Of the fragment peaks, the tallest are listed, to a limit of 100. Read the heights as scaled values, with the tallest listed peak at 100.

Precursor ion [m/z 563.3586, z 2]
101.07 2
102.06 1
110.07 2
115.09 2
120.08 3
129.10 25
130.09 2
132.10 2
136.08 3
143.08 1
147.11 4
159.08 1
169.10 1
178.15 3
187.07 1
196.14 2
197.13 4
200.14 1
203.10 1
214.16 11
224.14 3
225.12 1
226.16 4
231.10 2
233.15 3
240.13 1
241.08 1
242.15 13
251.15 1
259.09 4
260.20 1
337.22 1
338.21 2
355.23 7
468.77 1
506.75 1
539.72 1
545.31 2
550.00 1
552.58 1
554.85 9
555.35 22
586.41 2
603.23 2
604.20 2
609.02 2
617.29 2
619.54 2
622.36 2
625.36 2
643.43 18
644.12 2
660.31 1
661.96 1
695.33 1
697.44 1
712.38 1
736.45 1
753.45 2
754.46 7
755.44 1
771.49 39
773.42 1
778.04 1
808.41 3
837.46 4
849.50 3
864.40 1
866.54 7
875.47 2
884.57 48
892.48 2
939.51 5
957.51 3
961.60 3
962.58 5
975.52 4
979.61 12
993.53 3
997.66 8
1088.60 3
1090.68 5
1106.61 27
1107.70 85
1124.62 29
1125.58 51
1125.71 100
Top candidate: QLIQGGRLIK (confident)
Modified residues: none | Molecular formula: C50H92N16O13 | Theoretical neutral mass: 1124.7030 Da | Error: -0.3 ppm | Share of listed intensity explained: 49% | Bonds covered: 7 of 9 | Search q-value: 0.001
Peak identities: 1125.71 prec | 884.57 y8 | 771.49 y7 | 129.10 y1-H2O | 643.43 y6 | 242.15 b2 | 979.61 b9 | 214.16 a2 | 554.85 prec-NH3++ | 997.66 y9 | 754.46 y7-NH3 | 355.23 b3 | 962.58 b9-NH3 | 147.11 y1 | 961.60 b9-H2O | 224.14 b2-H2O | 849.50 b8-NH3 | 586.41 y5 | 338.21 b3-NH3 | 101.07 a1 | 130.09 y1-NH3 | 337.22 b3-H2O | 225.12 b2-NH3 | 260.20 y2

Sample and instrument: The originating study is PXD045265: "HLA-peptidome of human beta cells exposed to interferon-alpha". The sample material stems from Homo sapiens. Conditions of this sample: strain: ECN90 beta-cell line; material: pancreatic beta cells; treatment: interferon-alpha; fraction: odd HPLC fractions pool. The peptides were measured without protease digestion. The mass spectrometer was Q Exactive HF.